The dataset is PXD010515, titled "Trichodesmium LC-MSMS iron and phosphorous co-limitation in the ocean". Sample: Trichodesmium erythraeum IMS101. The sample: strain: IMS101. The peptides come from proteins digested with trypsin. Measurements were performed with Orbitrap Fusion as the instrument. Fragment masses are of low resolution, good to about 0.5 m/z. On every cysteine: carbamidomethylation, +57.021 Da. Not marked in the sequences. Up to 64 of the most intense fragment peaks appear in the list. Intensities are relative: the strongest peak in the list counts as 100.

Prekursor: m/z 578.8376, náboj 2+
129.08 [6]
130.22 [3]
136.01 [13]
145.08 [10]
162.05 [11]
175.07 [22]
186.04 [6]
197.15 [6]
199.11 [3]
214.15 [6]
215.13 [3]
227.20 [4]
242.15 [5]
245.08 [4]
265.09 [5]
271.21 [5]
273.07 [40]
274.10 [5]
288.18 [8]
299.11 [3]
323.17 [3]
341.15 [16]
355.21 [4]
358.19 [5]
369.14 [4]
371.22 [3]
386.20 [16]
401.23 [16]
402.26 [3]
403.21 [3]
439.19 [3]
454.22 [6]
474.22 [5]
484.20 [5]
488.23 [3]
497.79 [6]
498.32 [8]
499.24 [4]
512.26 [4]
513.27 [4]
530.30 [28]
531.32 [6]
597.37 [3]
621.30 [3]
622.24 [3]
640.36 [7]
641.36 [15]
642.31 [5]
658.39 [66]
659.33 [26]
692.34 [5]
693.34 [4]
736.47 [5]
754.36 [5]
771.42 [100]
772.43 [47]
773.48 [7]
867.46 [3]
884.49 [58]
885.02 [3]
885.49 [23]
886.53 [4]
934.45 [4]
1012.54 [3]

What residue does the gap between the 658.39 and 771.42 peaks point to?
That is a gap of 113.03, so it matches leucine or isoleucine (L/I) (residue mass 113.08).

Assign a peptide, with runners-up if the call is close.
SGQLLQEILR
Estimated confidence: secure
Alternative assignments: none

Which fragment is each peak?
y6 771.42, y5 658.39, y7 884.49, y6 isotope 772.43, b3 273.07, y4 530.30, y5 isotope 659.33, y1 175.07, b4 386.20, y3 401.23, y5-NH3 641.36, b2 145.08, y2 288.18, y5-H2O 640.36, y4 isotope 531.32, y6-NH3 754.36, a4 358.19, y2-NH3 271.21, y5-NH3 isotope 642.31, y4-NH3 513.27, a3 245.08, b4-NH3 369.14, b5 499.24, y4-H2O 512.26, y3 isotope 402.26, y8 1012.54, y7-NH3 867.46

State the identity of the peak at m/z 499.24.
m/z 499.24 is due to b5, that is, the first 5 residues (SGQLL), charge 1+.